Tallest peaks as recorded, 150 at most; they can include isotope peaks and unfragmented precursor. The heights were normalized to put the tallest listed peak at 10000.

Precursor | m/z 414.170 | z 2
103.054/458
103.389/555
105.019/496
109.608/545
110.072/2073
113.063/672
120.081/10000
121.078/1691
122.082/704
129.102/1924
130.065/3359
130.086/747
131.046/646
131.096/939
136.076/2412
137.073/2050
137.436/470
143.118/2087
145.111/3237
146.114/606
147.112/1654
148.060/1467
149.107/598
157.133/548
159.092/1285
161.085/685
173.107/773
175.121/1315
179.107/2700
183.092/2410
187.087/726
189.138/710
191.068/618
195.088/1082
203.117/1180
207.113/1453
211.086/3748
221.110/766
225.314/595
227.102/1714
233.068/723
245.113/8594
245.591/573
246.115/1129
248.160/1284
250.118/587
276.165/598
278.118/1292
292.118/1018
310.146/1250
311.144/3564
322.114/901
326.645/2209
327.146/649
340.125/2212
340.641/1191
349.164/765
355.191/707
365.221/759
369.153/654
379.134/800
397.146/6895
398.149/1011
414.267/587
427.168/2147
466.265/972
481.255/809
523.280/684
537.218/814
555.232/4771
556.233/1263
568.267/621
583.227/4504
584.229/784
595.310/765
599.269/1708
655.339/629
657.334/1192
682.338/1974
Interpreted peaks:
148.06 y1
245.11 y2
340.13 b3
397.15 b4
583.23 b5
292.12 b5++
340.64 b6++
227.10 y2-H2O
322.11 b3-H2O
379.13 b4-H2O
369.15 a4
555.23 a5
110.07 imm(H)
159.09 imm(W)
246.12 y2 M+1
398.15 b4 M+1
556.23 a5 M+1
584.23 b5 M+1
Top candidate: DSHGWPE
How sure: probable
Alternatives: n/a
Mods: none; Molecular formula: C36H46N10O13; Calculated mass: 826.3246 Da; Bonds covered: 4 of 6; Order not fixed by the main ion series: D1-H3

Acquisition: The material is from Physcomitrium patens. Sample details: material: protonema; treatment: low light; mixed genotypes: wild type background (plastid roGFP2 sensor line) and gr1 knockout. The sample was digested using trypsin. Mass spectrometer Q Exactive, fragmentation HCD.